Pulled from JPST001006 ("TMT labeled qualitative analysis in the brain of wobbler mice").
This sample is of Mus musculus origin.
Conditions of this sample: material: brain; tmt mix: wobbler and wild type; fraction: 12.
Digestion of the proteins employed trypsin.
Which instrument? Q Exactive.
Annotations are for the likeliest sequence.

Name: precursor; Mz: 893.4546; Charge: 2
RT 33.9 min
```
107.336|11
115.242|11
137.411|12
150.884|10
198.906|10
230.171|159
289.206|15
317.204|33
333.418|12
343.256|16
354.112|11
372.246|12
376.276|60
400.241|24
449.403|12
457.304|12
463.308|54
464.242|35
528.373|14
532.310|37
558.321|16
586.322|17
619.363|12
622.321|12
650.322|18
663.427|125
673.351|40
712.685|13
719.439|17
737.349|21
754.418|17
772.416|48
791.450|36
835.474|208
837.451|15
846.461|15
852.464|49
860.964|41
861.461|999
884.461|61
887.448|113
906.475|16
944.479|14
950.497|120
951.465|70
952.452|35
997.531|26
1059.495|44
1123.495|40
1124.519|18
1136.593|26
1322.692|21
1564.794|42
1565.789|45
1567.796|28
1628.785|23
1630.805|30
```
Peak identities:
376.28	y(1) +K(tmt)
463.31	y(2) +S
663.43	y(4) +SI
835.47	y(6) +GD
950.50	y(7) +N(deam)
1136.59	y(9) +SV
1322.69	y(10) +W
317.20	b(1) +(tmt)-S
464.24	b(2) +M(ox)
650.32	b(3) +W
737.35	b(4) +S
1123.50	b(8)
400.24	b(2)-CH4SO
586.32	b(3)-CH4SO
673.35	b(4)-CH4SO
772.42	b(5)-CH4SO
887.45	b(6)-CH4SO
1059.50	b(8)-CH4SO
289.21	a(1)
622.32	a(3)
861.46	prec-CH4SO++
884.46	prec-H2O++
230.17	tag ion
Peptide: (tmt)-SM(ox)WSVN(deam)GDSISK(tmt), 0.99
Molecular formula: C71[13C]8H126N16[15N]2O26S | Calculated mass: 1784.9020 Da | Precursor mass error: -4.1 ppm | Intensity explained: 75% | Cleavages seen: 9 of 11